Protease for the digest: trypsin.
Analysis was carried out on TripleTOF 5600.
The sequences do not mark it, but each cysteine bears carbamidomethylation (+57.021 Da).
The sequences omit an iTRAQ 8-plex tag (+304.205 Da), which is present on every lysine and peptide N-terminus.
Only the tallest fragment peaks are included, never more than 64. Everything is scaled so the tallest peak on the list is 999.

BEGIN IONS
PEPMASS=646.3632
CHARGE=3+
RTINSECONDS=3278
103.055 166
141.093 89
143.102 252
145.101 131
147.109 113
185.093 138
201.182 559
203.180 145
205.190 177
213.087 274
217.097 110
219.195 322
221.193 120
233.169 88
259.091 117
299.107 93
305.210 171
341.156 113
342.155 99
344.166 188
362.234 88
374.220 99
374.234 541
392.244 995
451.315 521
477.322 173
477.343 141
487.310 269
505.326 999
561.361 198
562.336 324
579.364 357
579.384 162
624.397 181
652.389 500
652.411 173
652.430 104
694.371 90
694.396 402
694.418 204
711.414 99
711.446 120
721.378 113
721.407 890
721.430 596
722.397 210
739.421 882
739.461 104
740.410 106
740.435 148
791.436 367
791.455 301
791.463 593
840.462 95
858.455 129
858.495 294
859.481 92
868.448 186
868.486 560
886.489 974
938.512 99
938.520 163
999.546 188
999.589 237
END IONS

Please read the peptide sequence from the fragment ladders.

A neutral mass of 1936.068 Da follows from the precursor at m/z 646.3632 with charge 3+.

The y ladder begins at 19.018 (water plus a proton) and is read from the C-terminus:
y1 451.315: +432.297 = K(+304.21)
y2 579.384: +128.069 = Q
y3 694.396: +115.012 = D
y4 791.455: +97.059 = P
y5 938.520: +147.065 = F
From the last y ion to the whole peptide (MH+): 998.56 = a gap of unknown composition

From the N-terminus, the b series, with one proton (1.007) as its origin:
b1 392.244: +391.237 = S with the terminal +304.21
b2 505.326: +113.082 = L/I
b3 652.389: +147.063 = F
b4 739.421: +87.032 = S
b5 886.489: +147.068 = F
b6 999.589: +113.100 = L/I

SIFSFIFPDQK, calculated mass 1936.092 Da, is the peptide that was matched. Caveat: nothing in these steps tells L from I.

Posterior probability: 99%
Matched peaks:
  505.326 b(2)
  392.244 b(1)
  886.489 b(5)
  739.421 b(4)
  721.430 b(4)-H2O
  868.486 b(5)-H2O
  451.315 y(1)
  652.389 b(3)
  694.396 y(3)
  562.336 y(2)-NH3
  791.455 y(4)
  858.495 a(5)
  213.087 internal-PD
  487.310 b(2)-H2O
  999.589 b(6)
  561.361 y(2)-H2O
  624.397 a(3)
  305.210 whole tag
  938.520 y(5)
  579.384 y(2)
  477.343 a(2)
  185.093 internal-PD-CO